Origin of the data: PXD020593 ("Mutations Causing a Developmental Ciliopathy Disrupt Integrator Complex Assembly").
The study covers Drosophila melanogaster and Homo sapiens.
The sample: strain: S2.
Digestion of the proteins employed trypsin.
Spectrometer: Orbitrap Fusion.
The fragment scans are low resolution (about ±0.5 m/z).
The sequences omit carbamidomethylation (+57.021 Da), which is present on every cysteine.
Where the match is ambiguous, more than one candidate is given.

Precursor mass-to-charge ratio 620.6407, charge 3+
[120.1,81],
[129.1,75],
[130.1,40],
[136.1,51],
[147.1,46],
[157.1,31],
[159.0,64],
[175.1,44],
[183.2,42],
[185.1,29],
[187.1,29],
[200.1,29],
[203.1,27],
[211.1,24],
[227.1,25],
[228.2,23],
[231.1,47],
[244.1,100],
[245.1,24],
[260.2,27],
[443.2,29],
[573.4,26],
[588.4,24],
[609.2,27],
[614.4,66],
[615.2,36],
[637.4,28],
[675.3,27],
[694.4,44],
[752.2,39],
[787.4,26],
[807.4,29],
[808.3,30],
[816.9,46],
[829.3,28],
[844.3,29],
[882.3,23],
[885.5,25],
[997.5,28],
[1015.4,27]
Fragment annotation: 175.1: y(1) +R | 885.5: y(6) | 443.2: y(6)++ | 573.4: y(8)++ +LF | 752.2: y(11)++ +DNE | 816.9: y(12)++ +E | 157.1: y(1)-H2O | 211.1: b(2)-NH3 | 200.1: a(2) | 120.1: F immonium | 136.1: Y immonium
Sequences that fit:
  QVEDNELFYFRPFR (very high, 99%)
Elemental formula: C87H122N22O24 | Matched intensity: 28% | Bonds covered: 5 of 13 | Measured neutral mass: 1858.900 Da | Order not fixed by the main ion series: Q1-V2, D4-E6, L7-F8, Y9-F13